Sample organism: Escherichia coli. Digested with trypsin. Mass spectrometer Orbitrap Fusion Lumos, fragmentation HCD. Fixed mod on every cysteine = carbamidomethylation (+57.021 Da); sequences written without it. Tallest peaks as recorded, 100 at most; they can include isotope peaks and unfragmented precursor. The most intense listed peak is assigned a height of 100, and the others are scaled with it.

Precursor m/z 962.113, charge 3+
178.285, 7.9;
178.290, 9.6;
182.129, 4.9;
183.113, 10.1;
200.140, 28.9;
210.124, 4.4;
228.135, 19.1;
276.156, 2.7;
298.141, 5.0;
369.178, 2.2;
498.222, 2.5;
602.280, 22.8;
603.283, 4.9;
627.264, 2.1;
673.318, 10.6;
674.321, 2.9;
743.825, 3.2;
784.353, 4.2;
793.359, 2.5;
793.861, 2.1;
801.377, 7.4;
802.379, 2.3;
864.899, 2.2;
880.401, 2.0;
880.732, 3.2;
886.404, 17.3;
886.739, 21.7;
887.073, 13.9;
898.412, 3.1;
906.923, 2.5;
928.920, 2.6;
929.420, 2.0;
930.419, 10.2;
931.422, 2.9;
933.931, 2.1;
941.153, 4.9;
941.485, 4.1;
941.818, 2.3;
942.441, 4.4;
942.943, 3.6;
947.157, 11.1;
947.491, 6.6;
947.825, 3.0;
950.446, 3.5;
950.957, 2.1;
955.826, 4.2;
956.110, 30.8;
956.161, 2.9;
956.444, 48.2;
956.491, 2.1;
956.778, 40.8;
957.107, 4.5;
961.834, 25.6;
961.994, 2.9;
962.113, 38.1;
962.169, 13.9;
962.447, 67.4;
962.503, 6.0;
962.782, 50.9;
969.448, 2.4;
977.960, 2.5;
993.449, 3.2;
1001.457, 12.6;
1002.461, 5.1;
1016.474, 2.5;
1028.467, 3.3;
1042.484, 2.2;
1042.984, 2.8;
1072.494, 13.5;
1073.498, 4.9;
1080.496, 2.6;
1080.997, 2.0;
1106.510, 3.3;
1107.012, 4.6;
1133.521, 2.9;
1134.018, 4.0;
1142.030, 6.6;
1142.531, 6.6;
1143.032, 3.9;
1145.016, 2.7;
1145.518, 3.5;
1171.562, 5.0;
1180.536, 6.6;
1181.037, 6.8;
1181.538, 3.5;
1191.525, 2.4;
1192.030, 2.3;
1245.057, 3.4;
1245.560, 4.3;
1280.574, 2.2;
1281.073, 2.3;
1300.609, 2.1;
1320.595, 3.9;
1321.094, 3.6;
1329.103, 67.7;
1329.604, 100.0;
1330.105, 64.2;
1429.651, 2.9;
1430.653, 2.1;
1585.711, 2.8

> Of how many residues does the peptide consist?
The peptide is 27 residues long.

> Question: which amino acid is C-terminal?
Lysine (K).

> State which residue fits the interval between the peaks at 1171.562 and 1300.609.
The residue mass of glutamate (E) is 129.043, which matches the gap of 129.047.

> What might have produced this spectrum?
QVPAEAEEMGGEKVEEVAAEQAPNDEK, near certain, 99%

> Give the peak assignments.
200.14: a2+ | 210.12: b2-H2O+ | 228.14: b2+ | 276.16: y2+ | 298.14: internal PAE | 369.18: internal PAEA | 498.22: internal PAEAE | 602.28: y5+ | 603.28: y5+ isotope | 627.26: internal PAEAEE | 673.32: y6+ | 674.32: y6+ isotope | 784.35: y7-NH3+ | 801.38: y7+ | 802.38: y7+ isotope | 886.40: y25+++ | 886.74: y25+++ isotope | 887.07: y25+++ 2nd isotope | 898.41: b17-NH3++ | 906.92: b17++ | 930.42: y8+ | 931.42: y8+ isotope | 933.93: b18-NH3++ | 942.44: b18++ | 942.94: b18++ isotope | 950.45: y18++ | 956.11: precursor-H2O+++ | 956.44: precursor-H2O+++ isotope | 956.78: precursor-H2O+++ 2nd isotope | 957.11: precursor-H2O+++ 3rd isotope | 962.11: precursor+++ | 962.45: precursor+++ isotope | 962.78: precursor+++ 2nd isotope | 969.45: b19-NH3++ | 977.96: b19++ | 1001.46: y9+ | 1002.46: y9+ isotope | 1042.48: b20++ | 1042.98: b20++ isotope | 1072.49: y10+ | 1073.50: y10+ isotope | 1080.50: y20++ | 1081.00: y20++ isotope | 1106.51: b21++ | 1107.01: b21++ isotope | 1133.52: b22-NH3++ | 1134.02: b22-NH3++ isotope | 1142.03: b22++ | 1142.53: b22++ isotope | 1143.03: b22++ 2nd isotope | 1145.02: y21++ | 1145.52: y21++ isotope | 1171.56: y11+ | 1180.54: y22++ | 1181.04: y22++ isotope | 1181.54: y22++ 2nd isotope | 1245.06: y23++ | 1245.56: y23++ isotope | 1280.57: y24++ | 1281.07: y24++ isotope | 1300.61: y12+ | 1320.60: y25-NH3++ | 1321.09: y25-NH3++ isotope | 1329.10: y25++ | 1329.60: y25++ isotope | 1330.11: y25++ 2nd isotope | 1429.65: y13+ | 1430.65: y13+ isotope